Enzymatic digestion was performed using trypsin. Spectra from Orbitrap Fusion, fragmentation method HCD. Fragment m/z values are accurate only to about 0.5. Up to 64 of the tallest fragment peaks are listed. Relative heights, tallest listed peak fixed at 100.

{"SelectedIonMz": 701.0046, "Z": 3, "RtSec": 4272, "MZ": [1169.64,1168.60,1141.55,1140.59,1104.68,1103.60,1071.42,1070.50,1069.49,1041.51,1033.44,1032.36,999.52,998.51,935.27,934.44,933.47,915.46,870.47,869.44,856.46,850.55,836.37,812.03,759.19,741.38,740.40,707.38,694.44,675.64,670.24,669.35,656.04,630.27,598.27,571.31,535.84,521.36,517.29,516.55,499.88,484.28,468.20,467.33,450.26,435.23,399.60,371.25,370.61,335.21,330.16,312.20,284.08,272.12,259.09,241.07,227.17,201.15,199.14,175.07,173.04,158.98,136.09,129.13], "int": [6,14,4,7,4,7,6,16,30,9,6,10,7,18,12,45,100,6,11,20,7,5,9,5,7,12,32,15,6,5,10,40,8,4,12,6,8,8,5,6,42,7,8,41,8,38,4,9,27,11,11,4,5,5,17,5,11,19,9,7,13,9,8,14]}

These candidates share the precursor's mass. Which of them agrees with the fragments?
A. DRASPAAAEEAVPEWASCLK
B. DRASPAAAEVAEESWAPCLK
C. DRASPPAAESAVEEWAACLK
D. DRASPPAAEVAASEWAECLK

A
Tally of matched b and y ions: 23 for A, 15 for B, 6 for C and 6 for D.

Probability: 99%
Fragment matches: 933.47 (y(8)) | 934.44 (y(8)+i) | 499.88 (b(10)²⁺) | 467.33 (y(8)²⁺) | 669.35 (b(7)) | 435.23 (b(9)²⁺) | 740.40 (b(8)) | 1069.49 (b(11)) | 370.61 (b(8)²⁺) | 869.44 (b(9)) | 998.51 (b(10)) | 1070.50 (b(11)+i) | 707.38 (y(6)) | 129.13 (y(1)-H2O) | 1168.60 (b(12)) | 741.38 (b(8)+i) | 598.27 (b(6)) | 335.21 (b(7)²⁺) | 870.47 (b(9)+i) | 670.24 (b(7)+i) | 158.98 (immonium W) | 836.37 (y(7) or y(16)²⁺) | 450.26 (y(4)) | 521.36 (y(5)) | 999.52 (b(10)+i) | 1103.60 (y(10)) | 1169.64 (b(12)+i) | 272.12 (b(2)) | 1104.68 (y(10)+i)